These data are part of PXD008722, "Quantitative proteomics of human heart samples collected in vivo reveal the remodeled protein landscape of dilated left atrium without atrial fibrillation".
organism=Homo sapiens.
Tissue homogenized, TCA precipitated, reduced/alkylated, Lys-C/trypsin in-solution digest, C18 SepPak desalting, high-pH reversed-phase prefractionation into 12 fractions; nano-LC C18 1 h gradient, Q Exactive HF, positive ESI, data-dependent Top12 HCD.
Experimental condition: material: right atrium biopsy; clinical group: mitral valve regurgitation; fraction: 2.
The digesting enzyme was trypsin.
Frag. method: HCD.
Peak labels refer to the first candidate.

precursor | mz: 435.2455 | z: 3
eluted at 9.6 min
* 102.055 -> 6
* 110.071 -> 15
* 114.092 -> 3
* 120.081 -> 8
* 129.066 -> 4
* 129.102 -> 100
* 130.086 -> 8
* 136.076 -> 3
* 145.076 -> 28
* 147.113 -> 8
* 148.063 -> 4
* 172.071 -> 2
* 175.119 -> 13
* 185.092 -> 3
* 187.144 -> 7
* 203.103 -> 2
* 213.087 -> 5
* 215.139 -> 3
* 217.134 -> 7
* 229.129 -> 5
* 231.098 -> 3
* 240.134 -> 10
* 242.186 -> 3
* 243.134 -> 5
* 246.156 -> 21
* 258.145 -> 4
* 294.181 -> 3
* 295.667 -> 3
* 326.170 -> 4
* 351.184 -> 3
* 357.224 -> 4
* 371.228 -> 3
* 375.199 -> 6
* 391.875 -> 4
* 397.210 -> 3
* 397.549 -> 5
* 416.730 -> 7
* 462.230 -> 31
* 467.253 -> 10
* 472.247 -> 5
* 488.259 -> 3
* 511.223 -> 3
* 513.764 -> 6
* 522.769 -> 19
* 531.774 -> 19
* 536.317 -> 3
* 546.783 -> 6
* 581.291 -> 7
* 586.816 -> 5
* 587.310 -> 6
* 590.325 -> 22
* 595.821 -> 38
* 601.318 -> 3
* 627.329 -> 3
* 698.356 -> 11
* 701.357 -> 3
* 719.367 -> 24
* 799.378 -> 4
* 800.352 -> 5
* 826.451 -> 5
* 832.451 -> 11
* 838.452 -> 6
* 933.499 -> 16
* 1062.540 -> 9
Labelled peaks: y1 at 175.119; y2 at 246.156; y3 at 375.199; y4 at 462.230; y5 at 590.325; y5++ at 295.667; y6 at 719.367; y7 at 832.451; y7++ at 416.730; y8 at 933.499; y8++ at 467.253; y9 at 1062.540; y9++ at 531.774; y10++ at 595.821; y10+++ at 397.549; b2 at 242.186; b3 at 371.228; y2-NH3 at 229.129; y6-H2O at 701.357; y6-H2O++ at 351.184; y9-H2O++ at 522.769; y10-H2O++ at 586.816; y10-NH3++ at 587.310; TL-CO internal at 187.144; ET-CO internal at 203.103; ET-H2O internal at 213.087; TL internal at 215.139; ET internal at 231.098; KE-H2O internal at 240.134; LE internal at 243.134; KE internal at 258.145; imm(E) at 102.055
Suggested sequence: IKETLEKSEAR
How sure: 0.99
Elemental formula: C55H98N16O20 | Error: +0.3 ppm | Cleavages seen: 10 of 10 | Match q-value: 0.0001 | Precursor neutral mass: 1302.715 Da